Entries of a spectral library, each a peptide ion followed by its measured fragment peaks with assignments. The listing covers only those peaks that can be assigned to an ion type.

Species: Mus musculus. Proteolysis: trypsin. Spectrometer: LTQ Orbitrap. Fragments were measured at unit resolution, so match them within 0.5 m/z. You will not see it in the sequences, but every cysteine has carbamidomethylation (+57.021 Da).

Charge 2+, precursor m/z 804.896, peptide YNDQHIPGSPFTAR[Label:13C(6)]
597.4 3 y5
658.2 7 b5
743.4 6 a6
753.4 4 b6-H2O
754.4 9 b6-NH3
771.3 57 b6
772.4 6 b6 M+1
820.5 2 y8-H2O
838.4 100 y8
839.4 7 y8 M+1
951.5 8 y9
1088.6 4 y10
Confidence: 99%